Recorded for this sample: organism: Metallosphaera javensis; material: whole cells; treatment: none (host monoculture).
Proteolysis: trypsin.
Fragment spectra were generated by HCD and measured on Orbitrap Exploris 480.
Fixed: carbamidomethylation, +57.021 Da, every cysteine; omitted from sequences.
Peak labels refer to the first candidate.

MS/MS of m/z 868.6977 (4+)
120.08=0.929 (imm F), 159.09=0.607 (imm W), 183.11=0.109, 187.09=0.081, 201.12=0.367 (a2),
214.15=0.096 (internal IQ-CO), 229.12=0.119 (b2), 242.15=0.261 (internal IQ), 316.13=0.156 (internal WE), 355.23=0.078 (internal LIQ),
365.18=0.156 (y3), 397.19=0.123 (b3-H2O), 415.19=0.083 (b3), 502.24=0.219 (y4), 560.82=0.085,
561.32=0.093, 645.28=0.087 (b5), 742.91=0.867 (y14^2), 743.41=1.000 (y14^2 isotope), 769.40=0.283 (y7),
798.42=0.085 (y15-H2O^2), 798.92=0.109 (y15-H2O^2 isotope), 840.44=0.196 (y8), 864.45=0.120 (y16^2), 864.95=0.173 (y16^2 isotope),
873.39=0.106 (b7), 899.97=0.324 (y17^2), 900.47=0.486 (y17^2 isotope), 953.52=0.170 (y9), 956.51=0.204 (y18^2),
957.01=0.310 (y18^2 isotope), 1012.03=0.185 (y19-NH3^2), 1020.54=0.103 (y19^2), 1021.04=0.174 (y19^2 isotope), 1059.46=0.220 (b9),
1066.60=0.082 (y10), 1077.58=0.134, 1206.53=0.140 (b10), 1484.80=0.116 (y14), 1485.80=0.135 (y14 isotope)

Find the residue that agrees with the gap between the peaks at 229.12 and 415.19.
Gap of 186.07 observed, consistent with residue mass 186.08 for tryptophan (W).

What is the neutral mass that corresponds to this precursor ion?
That works out to 3470.762 Da: (m/z − 1.00728) × 4.

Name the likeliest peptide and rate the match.
#1 EVWETDLGEFLIQLANEPPSHIIAPAVHMSK 99%

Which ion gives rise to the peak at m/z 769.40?
The ion observed at m/z 769.40 is y7. It represents the last 7 residues (PAVHMSK), charge 1+.

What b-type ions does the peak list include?
b2, b3, b5, b7, b9 and b10.

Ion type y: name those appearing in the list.
y3, y4, y7, y8, y9, y10, y14, y16, y17, y18 and y19.

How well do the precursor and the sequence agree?
Error in ppm: +2.1 (calculated m/z 868.6959).